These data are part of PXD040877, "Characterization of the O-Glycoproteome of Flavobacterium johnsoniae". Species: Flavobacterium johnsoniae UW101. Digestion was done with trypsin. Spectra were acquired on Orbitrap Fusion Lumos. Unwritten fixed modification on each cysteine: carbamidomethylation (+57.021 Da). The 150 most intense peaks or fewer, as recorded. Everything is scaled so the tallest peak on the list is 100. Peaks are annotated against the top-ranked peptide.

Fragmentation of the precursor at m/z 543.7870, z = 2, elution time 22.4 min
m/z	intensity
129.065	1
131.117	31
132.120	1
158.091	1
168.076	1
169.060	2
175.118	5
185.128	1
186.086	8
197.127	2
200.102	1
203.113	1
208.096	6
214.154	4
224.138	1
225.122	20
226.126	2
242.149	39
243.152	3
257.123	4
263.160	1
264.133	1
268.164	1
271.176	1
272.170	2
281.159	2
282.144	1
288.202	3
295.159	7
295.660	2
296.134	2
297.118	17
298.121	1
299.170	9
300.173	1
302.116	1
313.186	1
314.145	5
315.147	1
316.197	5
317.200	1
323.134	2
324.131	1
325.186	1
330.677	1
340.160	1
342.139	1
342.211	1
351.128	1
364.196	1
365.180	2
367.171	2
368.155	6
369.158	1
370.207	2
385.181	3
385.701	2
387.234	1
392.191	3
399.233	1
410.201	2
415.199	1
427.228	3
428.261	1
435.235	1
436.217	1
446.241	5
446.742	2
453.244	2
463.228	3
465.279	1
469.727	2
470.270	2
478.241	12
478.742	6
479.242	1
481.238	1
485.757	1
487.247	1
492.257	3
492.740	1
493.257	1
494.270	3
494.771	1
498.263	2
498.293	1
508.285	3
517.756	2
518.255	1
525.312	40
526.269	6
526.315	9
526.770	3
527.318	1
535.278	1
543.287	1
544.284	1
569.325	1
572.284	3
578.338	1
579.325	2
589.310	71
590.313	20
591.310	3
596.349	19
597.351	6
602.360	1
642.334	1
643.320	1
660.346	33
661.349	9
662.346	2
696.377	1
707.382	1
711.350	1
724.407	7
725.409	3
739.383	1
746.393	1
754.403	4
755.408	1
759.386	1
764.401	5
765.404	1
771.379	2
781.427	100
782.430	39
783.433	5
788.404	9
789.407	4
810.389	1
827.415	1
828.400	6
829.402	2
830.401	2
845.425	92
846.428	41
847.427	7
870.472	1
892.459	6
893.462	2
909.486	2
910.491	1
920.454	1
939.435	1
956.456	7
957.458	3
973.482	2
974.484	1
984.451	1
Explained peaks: y1-NH3 = 158.091 | y1 = 175.118 | internal-QG = 186.086 | internal-QA = 200.102 | a2 = 214.154 | b2-H2O = 224.138 | b2-NH3 = 225.122 | b2-NH3 isotope = 226.126 | b2 = 242.149 | b2 isotope = 243.152 | internal-GQA = 257.123 | y5-CH4SO++ = 263.160 | a3 = 271.176 | b3-H2O = 281.159 | b3-NH3 = 282.144 | y2 = 288.202 | y5++ = 295.159 | y5++ isotope = 295.660 | b3 = 299.170 | b3 isotope = 300.173 | internal-PGM(+15.99) = 302.116 | internal-QGQ = 314.145 | internal-QGQ isotope = 315.147 | y6++ = 330.677 | internal-QGQA = 385.181 | a4 = 399.233 | b4-NH3 = 410.201 | internal-PGM(+15.99)L = 415.199 | b4 = 427.228 | y4-CH4SO = 428.261 | y3 = 435.235 | a5 = 470.270 | b5-NH3 = 481.238 | y9++ = 487.247 | y4 = 492.257 | y4 isotope = 493.257 | b5 = 498.263 | y5-CH4SO = 525.312 | y5-CH4SO isotope = 526.315 | y5-CH4SO 2nd isotope = 527.318 | prec-NH3++ = 535.278 | y5-NH3 = 572.284 | y5 = 589.310 | y5 isotope = 590.313 | y6-CH4SO = 596.349 | y6-CH4SO isotope = 597.351 | y6-NH3 = 643.320 | y6 = 660.346 | y6 isotope = 661.349 | y6 2nd isotope = 662.346 | y7-CH4SO = 724.407 | y7-CH4SO isotope = 725.409 | y7-NH3 = 771.379 | y8-CH4SO = 781.427 | y8-CH4SO isotope = 782.430 | y8-CH4SO 2nd isotope = 783.433 | y7 = 788.404 | y7 isotope = 789.407 | y8-NH3 = 828.400 | y8-NH3 isotope = 829.402 | y8-NH3 2nd isotope = 830.401 | y8 = 845.425 | y8 isotope = 846.428 | y8 2nd isotope = 847.427 | y9-CH4SO = 909.486 | y9-CH4SO isotope = 910.491 | y9-NH3 = 956.456 | y9-NH3 isotope = 957.458 | y9 = 973.482 | y9 isotope = 974.484
Proposed peptides:
#1 LQGQAPGM(+15.99)LR (confidence 0.99)
Molecular formula: C45H79N15O14S
Theoretical neutral mass: 1085.5652 Da
Explained intensity: 77%
Bond coverage: 9 of 9
Source protein: Alpha-2-macroglobulin domain protein (Fjoh_1529, A5FJR3)
Taxon: Flavobacterium johnsoniae
Order not fixed by the main ion series: none